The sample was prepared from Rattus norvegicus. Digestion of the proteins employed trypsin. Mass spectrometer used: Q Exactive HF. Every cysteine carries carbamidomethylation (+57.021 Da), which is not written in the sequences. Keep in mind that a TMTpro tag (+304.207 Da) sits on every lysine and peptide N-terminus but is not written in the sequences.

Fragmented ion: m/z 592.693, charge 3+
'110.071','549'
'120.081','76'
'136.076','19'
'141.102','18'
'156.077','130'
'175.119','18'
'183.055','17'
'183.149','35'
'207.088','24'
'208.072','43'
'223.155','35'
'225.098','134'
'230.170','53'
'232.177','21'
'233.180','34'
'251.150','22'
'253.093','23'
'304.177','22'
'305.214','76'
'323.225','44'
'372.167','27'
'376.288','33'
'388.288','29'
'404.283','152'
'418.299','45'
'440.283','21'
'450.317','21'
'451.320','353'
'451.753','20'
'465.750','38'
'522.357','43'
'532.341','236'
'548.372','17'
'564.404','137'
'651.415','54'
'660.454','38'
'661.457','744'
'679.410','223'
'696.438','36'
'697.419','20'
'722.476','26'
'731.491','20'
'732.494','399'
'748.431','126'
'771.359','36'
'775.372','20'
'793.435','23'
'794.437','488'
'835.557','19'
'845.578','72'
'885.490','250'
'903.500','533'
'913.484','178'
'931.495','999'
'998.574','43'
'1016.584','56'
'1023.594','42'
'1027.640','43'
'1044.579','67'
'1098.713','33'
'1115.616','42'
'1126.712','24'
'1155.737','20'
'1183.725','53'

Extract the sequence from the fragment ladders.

The precursor has m/z 592.693 and charge 3+, which gives a neutral mass of 1775.057 Da.

y ladder, read from the C-terminal end, beginning with water plus a proton (19.018):
y1 451.320: +432.302 = K(+304.21)
y2 564.404: +113.084 = L/I
y3 661.457: +97.053 = P
y4 732.494: +71.037 = A
y5 845.578: +113.084 = L/I
How far from the last y ion to MH+? 930.49 = an unresolved gap

b fragments, read from the N-terminus, starting with one proton (1.007):
b1 404.283: +403.276 = V with the terminal +304.21
b2 532.341: +128.058 = Q
b3 679.410: +147.069 = F
b4 794.437: +115.027 = perhaps D
b5 931.495: +137.058 = H
b6 1044.579: +113.084 = L/I
b7 1115.616: +71.037 = A
Gap from the last b ion to MH+ - H2O: 642.44 = an unresolved gap

These steps get as far as VQF[115.027 Da]HLAPLK, leaving the gaps open. Each L may be isoleucine.

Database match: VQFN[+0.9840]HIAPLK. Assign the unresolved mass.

115.027 = N[+0.9840] (calculated 115.027)
Its calculated mass is 1775.059 Da, and the precursor gives 1775.057.

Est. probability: 99%
Marked peaks: 931.495 = b5, 661.457 = y3, 110.071 = imm(H), 903.500 = a5, 794.437 = b4, 732.494 = y4, 451.320 = y1, 532.341 = b2, 679.410 = b3, 913.484 = b5-H2O, 404.283 = b1, 564.404 = y2, 225.098 = internal N[+0.9840]H-CO, 305.214 = tag ion, 120.081 = imm(F), 845.578 = y5, 1044.579 = b6, 1016.584 = a6, 651.415 = a3, 1115.616 = b7, 223.155 = internal HI-CO, 376.288 = a1, 253.093 = internal N[+0.9840]H, 251.150 = internal HI